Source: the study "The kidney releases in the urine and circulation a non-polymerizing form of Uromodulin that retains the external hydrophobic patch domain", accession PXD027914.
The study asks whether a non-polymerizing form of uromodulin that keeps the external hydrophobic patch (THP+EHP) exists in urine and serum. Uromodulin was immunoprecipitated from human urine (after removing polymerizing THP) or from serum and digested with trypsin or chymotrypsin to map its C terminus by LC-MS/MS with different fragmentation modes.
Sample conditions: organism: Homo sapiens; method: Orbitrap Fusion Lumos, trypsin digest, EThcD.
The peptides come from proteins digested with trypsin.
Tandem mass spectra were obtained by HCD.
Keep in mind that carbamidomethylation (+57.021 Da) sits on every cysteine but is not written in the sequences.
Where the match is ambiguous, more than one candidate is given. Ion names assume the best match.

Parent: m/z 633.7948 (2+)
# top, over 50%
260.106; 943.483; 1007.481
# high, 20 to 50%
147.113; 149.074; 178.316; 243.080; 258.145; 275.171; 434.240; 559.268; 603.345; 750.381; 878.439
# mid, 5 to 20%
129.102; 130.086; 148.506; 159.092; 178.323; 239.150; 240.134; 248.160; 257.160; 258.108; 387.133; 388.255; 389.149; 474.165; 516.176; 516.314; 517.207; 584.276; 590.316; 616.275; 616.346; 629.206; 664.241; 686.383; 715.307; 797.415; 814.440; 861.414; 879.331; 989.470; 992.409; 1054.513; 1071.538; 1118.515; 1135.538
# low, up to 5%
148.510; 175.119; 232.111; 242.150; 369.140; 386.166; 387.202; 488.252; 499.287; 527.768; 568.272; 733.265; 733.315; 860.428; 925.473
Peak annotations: y1 +K = 147.113 | y2 +Q = 275.171 | y3 +I = 388.255 | y4 +Q = 516.314 | y5 +S = 603.345 | y6 +M[Oxidation] = 750.381 | y7 +Q = 878.439 | y8 +E = 1007.481 | y9 +Q = 1135.538 | y9++ = 568.272 | b2 +MQ = 260.106 | b3 +E = 389.149 | b4 +Q = 517.207 | b5 +M[Oxidation] = 664.241 | b7 +SQ = 879.331 | b8 +I = 992.409 | y1-H2O = 129.102 | y1-NH3 = 130.086 | y2-H2O = 257.160 | y2-NH3 = 258.145 | y4-NH3 = 499.287 | y6-CH4SO = 686.383 | y7-CH4SO = 814.440 | y7-H2O = 860.428 | y7-NH3 = 861.414 | y8-CH4SO = 943.483 | y8-H2O = 989.470 | y9-CH4SO = 1071.538 | y9-NH3 = 1118.515 | y9-H2O++ = 559.268 | b2-NH3 = 243.080 | b6-H2O = 733.265 | a2 = 232.111 | internal-QI = 242.150 | internal-QE = 258.108 | internal-QEQ = 386.166
Likeliest peptide: MQEQM[Oxidation]SQIQK
How sure: 99%
PTMs: oxidation on M5
Chemical formula: C50H87N15O19S2
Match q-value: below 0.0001
Neutral mass: 1265.575 Da
Residues the ladder does not order: none